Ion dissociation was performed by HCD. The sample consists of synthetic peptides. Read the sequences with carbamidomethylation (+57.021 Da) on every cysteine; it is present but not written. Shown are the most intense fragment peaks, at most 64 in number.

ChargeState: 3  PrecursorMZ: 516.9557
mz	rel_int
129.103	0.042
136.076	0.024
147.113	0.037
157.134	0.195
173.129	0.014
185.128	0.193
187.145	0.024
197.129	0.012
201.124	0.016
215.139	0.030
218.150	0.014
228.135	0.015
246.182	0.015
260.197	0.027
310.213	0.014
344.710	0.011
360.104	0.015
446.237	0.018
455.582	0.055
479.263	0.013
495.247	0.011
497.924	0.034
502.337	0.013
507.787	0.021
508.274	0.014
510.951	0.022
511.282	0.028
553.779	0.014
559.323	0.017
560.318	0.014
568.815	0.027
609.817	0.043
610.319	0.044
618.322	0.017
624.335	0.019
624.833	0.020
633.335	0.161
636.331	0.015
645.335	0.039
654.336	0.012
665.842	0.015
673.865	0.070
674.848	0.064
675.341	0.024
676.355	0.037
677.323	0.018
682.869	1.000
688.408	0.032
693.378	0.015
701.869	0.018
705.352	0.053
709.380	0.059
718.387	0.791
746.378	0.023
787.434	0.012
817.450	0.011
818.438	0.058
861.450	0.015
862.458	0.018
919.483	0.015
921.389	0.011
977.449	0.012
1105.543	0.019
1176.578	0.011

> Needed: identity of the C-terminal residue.
It is lysine (K).

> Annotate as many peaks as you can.
y(10)(2+) at 682.869, y(11)(2+) at 718.387, a(2) at 157.134, b(2) at 185.128, y(9)(2+) at 633.335, y(10)-H2O(2+) at 673.865, y(11)-H2O(2+) at 709.380, y(10)(3+) at 455.582, y(1)-H2O at 129.103, b(10)(2+) at 645.335, y(1) at 147.113, y(5) at 688.408, prec-NH3(3+) at 511.282, y(8)(2+) at 568.815, y(2) at 260.197, imm. Y at 136.076, prec-H2O(3+) at 510.951, y(9)-H2O(2+)+i at 624.833, y(9)-H2O(2+) at 624.335, b(10)-H2O(2+) at 636.331, b(7) at 861.450, y(4) at 502.337, y(11)(3+) at 479.263, y(6) at 817.450, y(5)(2+) at 344.710

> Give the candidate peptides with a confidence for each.
LAVERYEWNKLK
How sure: 0.99
Alternative assignments: nothing close